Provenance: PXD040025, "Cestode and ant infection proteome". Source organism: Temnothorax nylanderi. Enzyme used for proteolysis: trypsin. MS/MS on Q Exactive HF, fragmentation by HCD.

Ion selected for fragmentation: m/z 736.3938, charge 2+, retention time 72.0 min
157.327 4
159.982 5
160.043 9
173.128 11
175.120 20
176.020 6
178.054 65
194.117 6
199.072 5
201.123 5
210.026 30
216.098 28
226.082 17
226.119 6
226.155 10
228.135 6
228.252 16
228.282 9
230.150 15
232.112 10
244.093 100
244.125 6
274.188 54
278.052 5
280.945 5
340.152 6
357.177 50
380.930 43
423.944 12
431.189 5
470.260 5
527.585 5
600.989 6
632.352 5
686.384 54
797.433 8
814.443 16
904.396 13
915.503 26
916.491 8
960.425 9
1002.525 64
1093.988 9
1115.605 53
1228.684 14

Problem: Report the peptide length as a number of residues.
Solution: It has 13 residues.

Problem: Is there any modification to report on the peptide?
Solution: None.

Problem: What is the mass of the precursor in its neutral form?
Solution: 1470.773 Da, calculated as (m/z − 1.00728) × 2.

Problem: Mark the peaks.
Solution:
175.120 → y1 +R
274.188 → y2 +V
686.384 → y6
814.443 → y7 +Q
1002.525 → y9 +ST
1115.605 → y10 +L
1228.684 → y11 +I
244.093 → b2 +NE
357.177 → b3 +I
470.260 → b4 +L
226.082 → b2-H2O
340.152 → b3-NH3
216.098 → a2
173.128 → internal LS-CO
201.123 → internal LS
226.119 → internal QP

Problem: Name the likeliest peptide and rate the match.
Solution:
* NEILSTQPSLDVR	confident, 99%

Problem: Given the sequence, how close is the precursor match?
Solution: Taking 736.3912 as the calculated m/z, the error equals +3.5 ppm.

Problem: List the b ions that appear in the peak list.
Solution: b2, b3 and b4.

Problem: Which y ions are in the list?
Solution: y1, y2, y6, y7, y9, y10 and y11.

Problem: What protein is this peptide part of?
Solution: Acetyl-CoA carboxylase-like isoform X1 (LOC112461509, A0A6J1QPR7, Temnothorax curvispinosus), residues 2243 to 2255 (not unique: other genes encoding it, 2).